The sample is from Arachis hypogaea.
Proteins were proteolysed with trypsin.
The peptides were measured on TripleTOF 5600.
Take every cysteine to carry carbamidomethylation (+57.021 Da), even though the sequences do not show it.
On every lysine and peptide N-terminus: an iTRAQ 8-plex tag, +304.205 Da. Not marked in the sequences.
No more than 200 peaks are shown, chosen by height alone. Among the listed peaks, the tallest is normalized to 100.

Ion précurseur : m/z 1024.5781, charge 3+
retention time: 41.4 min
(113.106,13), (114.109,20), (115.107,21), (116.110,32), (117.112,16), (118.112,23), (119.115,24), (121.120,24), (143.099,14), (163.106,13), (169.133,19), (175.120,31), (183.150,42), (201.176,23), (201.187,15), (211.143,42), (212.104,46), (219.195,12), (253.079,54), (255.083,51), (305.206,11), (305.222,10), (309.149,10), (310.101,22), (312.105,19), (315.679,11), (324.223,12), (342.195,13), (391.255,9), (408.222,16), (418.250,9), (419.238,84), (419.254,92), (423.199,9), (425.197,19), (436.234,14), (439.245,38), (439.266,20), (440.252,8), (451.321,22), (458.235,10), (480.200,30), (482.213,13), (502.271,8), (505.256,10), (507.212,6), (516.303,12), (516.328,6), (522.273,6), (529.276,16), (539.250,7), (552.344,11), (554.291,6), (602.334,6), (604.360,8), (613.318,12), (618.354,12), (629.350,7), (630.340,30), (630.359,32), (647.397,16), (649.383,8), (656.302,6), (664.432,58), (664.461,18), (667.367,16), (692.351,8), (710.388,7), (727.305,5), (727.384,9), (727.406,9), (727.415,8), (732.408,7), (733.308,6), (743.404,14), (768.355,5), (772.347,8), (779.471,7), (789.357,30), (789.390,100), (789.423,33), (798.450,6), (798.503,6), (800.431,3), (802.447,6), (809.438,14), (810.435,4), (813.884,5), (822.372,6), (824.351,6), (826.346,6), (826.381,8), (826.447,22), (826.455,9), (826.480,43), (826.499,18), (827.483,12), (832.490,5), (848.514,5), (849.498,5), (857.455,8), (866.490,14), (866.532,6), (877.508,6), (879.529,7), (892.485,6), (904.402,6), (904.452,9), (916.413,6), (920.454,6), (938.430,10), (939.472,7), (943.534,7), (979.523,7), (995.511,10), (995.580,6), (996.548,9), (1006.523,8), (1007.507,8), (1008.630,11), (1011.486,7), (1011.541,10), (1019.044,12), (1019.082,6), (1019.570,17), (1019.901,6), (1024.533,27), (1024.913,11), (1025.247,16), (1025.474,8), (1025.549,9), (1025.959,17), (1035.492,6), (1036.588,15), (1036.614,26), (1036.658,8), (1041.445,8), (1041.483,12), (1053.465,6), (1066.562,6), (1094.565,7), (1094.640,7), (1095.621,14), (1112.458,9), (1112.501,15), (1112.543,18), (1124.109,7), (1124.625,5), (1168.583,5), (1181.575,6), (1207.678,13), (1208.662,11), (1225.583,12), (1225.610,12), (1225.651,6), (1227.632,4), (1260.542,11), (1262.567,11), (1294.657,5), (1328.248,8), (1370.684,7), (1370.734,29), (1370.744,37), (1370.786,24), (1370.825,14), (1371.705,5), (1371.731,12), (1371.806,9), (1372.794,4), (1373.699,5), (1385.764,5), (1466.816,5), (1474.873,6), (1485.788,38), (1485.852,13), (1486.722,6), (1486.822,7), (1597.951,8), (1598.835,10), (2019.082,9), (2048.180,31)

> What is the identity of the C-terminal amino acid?
Lysine (K)

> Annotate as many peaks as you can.
451.321 [y(1)]; 664.432 [y(3)]; 779.471 [y(4)]; 866.490 [y(5)]; 1207.678 [y(8)]; 604.360 [y(8)^2+]; 1370.744 [y(9)]; 419.254 [b(1)]; 516.303 [b(2)]; 630.359 [b(3)]; 727.406 [b(4)]; 826.480 [b(5)]; 1036.614 [b(7)]; 1474.873 [b(11)]; 1466.816 [y(10)-H2O]; 2019.082 [y(15)-NH3]; 613.318 [b(3)-NH3]; 710.388 [b(4)-NH3]; 809.438 [b(5)-NH3]; 1019.570 [b(7)-NH3]; 391.255 [a(1)]; 408.222 [int(PNPV)]; 113.106 [tag reporter]; 114.109 [tag reporter]; 115.107 [tag reporter]; 116.110 [tag reporter]; 117.112 [tag reporter]; 118.112 [tag reporter]; 119.115 [tag reporter]; 121.120 [tag reporter]; 810.435 [b(5)-NH3 iso1]; 827.483 [b(5) iso1]

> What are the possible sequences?
NPNPVPIPLIDINYLVESDGRK
Posterior probability: 0.99

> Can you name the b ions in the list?
b1, b2, b3, b4, b5, b7 and b11.

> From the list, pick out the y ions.
y1, y3, y4, y5, y8 and y9.